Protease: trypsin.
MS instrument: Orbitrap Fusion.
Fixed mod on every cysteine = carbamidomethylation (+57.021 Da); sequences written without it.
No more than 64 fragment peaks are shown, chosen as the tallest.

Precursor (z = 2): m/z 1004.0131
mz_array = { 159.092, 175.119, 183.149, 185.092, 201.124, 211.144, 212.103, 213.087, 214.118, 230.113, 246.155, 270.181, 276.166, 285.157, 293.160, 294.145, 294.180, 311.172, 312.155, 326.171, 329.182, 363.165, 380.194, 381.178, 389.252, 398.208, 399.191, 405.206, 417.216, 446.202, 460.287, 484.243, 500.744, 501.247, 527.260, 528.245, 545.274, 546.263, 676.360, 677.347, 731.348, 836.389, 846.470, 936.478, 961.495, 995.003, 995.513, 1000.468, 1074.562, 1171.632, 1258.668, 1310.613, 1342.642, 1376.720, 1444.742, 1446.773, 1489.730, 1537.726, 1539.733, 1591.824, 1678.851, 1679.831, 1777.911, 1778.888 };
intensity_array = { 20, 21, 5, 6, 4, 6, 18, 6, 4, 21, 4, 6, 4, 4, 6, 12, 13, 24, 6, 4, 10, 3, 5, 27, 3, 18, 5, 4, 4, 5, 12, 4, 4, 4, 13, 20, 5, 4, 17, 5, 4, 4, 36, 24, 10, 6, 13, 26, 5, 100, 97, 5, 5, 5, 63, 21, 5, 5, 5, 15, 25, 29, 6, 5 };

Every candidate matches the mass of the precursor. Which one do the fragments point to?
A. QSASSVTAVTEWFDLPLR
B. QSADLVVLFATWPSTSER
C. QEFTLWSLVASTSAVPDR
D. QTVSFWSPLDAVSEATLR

D, that is, QTVSFWSPLDAVSEATLR. For the b and y ions, the match counts are 1 for A, 1 for B, 1 for C and 15 for D.

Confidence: almost certain, 99%
Marked peaks:
immonium W: 159.092
y1: 175.119
int. PL-CO: 183.149
int. SP: 185.092
int. TV: 201.124
int. PL: 211.144
b2-H2O: 212.103
b2-NH3: 213.087
b2: 230.113
b3-H2O: 311.172
b3-NH3: 312.155
int. PLD: 326.171
b3: 329.182
y3: 389.252
b4-H2O: 398.208
b4-NH3: 399.191
y4: 460.287
b5-H2O: 545.274
b5-NH3: 546.263
y6: 676.360
b6-H2O: 731.348
b7: 836.389
y8: 846.470
y9: 961.495
precursor-H2O++: 995.003
precursor-NH3++: 995.513
y11: 1171.632
y12: 1258.668
y13: 1444.742
y14: 1591.824
y15: 1678.851
y16: 1777.911